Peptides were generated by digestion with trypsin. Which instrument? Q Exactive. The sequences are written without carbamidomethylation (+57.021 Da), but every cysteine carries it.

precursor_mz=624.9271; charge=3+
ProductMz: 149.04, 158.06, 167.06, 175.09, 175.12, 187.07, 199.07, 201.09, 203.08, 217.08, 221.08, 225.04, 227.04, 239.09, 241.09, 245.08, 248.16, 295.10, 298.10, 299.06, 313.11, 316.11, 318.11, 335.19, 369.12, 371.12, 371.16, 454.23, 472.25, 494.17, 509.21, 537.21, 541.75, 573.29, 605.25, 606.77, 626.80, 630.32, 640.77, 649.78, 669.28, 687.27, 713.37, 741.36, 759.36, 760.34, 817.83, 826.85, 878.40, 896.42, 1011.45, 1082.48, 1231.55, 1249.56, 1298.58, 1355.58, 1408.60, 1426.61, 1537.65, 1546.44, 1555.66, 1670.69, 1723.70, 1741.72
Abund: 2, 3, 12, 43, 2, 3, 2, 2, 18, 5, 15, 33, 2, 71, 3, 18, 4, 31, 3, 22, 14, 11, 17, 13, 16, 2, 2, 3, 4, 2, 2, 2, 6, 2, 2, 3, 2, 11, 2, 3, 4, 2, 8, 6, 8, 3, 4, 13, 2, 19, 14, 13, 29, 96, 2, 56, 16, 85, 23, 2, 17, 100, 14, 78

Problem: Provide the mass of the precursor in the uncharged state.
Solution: Computed: 1871.759 Da. Method: (m/z − 1.00728) × 3.

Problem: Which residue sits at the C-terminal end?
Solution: It is lysine (K).

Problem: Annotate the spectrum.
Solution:
y2+ +TK: 248.16
y3+ +S: 335.19
y4+ +H: 472.25
y6+ +GT: 630.32
y7+ +E: 759.36
y8+ +H: 896.42
y9+ +D: 1011.45
y10+ +A: 1082.48
y10++: 541.75
y12++ +SE: 649.78
y13+ +G: 1355.58
y14+ +A: 1426.61
y15+ +E: 1555.66
y16+ +D: 1670.69
y17+ +A: 1741.72
b2+ +MA: 203.08
b3+ +D: 318.11
y7-H2O+: 741.36
y8-H2O+: 878.40
y12-H2O++: 640.77
y13-H2O++: 669.28
y14-H2O+: 1408.60
y15-H2O+: 1537.65
y16-H2O++: 826.85
y17-H2O+: 1723.70
a2+: 175.09
AD internal: 187.07
SE-H2O internal: 199.07
EA internal: 201.09
SE internal: 217.08
DE internal: 245.08
ADE-H2O internal: 298.10
ADE internal: 316.11

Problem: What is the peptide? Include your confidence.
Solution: MADEAGSEADHEGTHSTK
Estimated probability: 0.99